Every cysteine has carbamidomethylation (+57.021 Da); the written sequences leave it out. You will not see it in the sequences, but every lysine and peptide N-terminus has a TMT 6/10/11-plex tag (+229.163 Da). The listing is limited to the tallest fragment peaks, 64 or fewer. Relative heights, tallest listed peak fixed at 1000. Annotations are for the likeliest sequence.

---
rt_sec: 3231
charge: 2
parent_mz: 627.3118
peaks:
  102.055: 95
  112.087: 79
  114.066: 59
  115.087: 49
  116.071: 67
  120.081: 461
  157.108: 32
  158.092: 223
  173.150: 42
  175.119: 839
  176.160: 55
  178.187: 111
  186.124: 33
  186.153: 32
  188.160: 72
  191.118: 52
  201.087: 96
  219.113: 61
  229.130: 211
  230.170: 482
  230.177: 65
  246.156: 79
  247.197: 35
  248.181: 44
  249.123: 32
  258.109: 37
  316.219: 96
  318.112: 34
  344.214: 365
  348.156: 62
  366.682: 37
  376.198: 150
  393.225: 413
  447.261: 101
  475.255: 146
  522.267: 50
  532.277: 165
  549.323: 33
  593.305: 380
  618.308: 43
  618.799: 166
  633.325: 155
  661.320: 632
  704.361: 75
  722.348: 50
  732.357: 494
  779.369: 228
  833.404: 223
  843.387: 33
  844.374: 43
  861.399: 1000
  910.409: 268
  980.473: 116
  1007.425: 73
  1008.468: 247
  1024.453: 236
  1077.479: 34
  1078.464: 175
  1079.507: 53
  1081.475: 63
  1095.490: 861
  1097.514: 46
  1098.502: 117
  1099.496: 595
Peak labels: [(102.055, "imm(E)"), (112.087, "imm(R-NH3)"), (120.081, "imm(F)"), (157.108, "y1-H2O"), (158.092, "y1-NH3"), (175.119, "y1"), (191.118, "internal FA-CO"), (201.087, "internal EA"), (219.113, "internal FA"), (229.130, "y2-NH3"), (230.170, "intact tag"), (246.156, "y2"), (258.109, "internal GEA"), (316.219, "a1"), (318.112, "internal MGE"), (344.214, "b1"), (348.156, "internal AEF"), (376.198, "y3-NH3"), (393.225, "y3"), (447.261, "a2"), (475.255, "b2"), (522.267, "y4"), (532.277, "b3"), (593.305, "y5"), (618.308, "p-H2O 2+"), (618.799, "p-NH3 2+"), (633.325, "a4"), (661.320, "b4"), (704.361, "a5"), (722.348, "y6"), (732.357, "b5"), (779.369, "y7"), (833.404, "a6"), (843.387, "b6-H2O"), (844.374, "b6-NH3"), (861.399, "b6"), (910.409, "y8"), (980.473, "a7"), (1008.468, "b7"), (1079.507, "b8")]
Best match: NMGEAEFAR
Assignment confidence: 0.99
Runners-up: none in contention
Mods: only the fixed ones; Chemical formula: C50[13C]4H85N14[15N]O17S; Calculated mass: 1252.6073 Da; Precursor error: +1.4 ppm; Explained intensity: 74%; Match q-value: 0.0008; Termini: one end was not made by the enzyme; Stretches of unproven order: none

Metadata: The sample was taken from Homo sapiens. Micro-dissected arteriolar rings lysed in urea/thiourea/CHAPS buffer, FASP tryptic digestion, TMT 10-plex labelling, pooled, high-pH reverse-phase offline fractionation, low-pH nano-LC-MS/MS with data-dependent top-15 HCD on Orbitrap. enzyme=trypsin. The peptide ions were fragmented by HCD; the mass spectrometer was Q Exactive.